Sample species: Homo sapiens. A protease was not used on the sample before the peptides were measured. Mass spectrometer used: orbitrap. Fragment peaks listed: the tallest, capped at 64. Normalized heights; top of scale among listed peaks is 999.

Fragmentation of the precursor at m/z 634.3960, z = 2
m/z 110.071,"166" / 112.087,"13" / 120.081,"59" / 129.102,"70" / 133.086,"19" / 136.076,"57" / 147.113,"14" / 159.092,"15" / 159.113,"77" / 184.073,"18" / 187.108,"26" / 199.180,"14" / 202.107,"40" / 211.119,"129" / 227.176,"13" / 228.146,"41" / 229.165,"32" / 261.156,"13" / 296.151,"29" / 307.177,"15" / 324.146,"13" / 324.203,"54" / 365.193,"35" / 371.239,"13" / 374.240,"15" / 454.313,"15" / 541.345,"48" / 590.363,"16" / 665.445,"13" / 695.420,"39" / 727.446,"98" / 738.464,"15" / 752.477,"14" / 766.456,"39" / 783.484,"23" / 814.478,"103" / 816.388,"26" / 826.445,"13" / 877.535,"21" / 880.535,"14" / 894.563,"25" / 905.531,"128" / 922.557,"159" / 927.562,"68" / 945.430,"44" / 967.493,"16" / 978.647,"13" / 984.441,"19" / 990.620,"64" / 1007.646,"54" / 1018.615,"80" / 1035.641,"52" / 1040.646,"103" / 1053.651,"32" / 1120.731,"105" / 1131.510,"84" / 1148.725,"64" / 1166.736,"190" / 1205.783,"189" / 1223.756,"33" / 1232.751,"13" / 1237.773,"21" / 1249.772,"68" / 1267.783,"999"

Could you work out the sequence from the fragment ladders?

The precursor at m/z 634.3960, charge 2+, has a neutral mass of 1266.777 Da.

Reading the y ions from the C-terminus, with water plus a proton (19.018) as the start:
y 727.446: +708.428 = an unread stretch
y 814.478: +87.032 = S
y 927.562: +113.084 = L/I
y 1040.646: +113.084 = L/I
Subtract the last y ion from the whole peptide (MH+): 227.14 = tentatively A + R, or L/I + N, or Q + V, order unknown

b-ion series, N-terminus onward, starting at 1.007 (a proton):
b2 228.146: +227.139 = tentatively A + R, or L/I + N, or Q + V, order unknown
b4 454.313: +226.167 = a gap consistent with L/I + L/I
b5 541.345: +87.032 = S
b7 695.420: +154.075 = tentatively G + P, order unknown
b8 766.456: +71.036 = A
b9 922.557: +156.101 = R
b10 1035.641: +113.084 = L/I
b11 1148.725: +113.084 = L/I
The gap from the last b ion to the whole peptide (MH+, less water) is 101.05, which corresponds to T

From these steps alone: <227.139>LLS<154.075>ARLLT. I and L are not distinguished.

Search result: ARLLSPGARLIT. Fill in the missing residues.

227.139 Da is AR, whose residues add up to 227.138.
154.075 Da is PG, whose residues add up to 154.074.
The peptide's calculated mass is 1266.777 Da.

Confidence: almost certain
Ions assigned: {"y7": 727.446, "y8 +S": 814.478, "y9 +L": 927.562, "y10 +L": 1040.646, "b2 +AR": 228.146, "b4 +LL": 454.313, "b5 +S": 541.345, "b7 +PG": 695.420, "b8 +A": 766.456, "b9 +R": 922.557, "b10 +L": 1035.641, "b11 +I": 1148.725, "y11-NH3²⁺": 590.363, "b2-NH3": 211.119, "b3-NH3": 324.203, "b9-NH3": 905.531, "b10-NH3": 1018.615, "a8": 738.464, "a9": 894.563, "a10": 1007.646, "a11": 1120.731, "parent": 1267.783, "Imm-R-NH3": 112.087}